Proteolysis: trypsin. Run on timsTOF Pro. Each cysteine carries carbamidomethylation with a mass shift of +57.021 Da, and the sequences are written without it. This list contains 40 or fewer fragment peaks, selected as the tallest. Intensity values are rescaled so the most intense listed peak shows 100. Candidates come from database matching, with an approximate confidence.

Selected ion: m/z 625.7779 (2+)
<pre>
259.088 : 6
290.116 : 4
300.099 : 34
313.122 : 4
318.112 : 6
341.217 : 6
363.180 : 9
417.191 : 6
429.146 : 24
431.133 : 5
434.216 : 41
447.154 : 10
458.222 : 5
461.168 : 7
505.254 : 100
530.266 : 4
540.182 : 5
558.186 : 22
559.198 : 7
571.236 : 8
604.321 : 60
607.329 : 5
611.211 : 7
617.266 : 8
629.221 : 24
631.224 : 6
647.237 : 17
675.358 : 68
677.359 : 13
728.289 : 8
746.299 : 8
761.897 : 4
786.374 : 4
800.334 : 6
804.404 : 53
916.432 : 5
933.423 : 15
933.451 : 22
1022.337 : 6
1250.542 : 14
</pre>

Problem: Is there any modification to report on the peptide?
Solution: No reportable modification.

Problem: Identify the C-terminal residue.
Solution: R (arginine).

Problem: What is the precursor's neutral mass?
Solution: It comes to 1249.541 Da, via (m/z − 1.00728) × 2.

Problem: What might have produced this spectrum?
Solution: EGMEEAVAAMGR
Estimated confidence: 99%

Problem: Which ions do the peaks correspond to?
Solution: 290.116 a3; 300.099 b3-18; 318.112 b3; 363.180 y3; 417.191 y4-17; 429.146 b4-18; 434.216 y4; 447.154 b4; 458.222 y9-18^2; 461.168 internal-MEEA; 505.254 y5; 558.186 b5-18; 604.321 y6; 617.266 precursor-17^2; 629.221 b6-18; 647.237 b6; 675.358 y7; 728.289 b7-18; 746.299 b7; 804.404 y8; 916.432 y9-17; 933.451 y9; 1250.542 precursor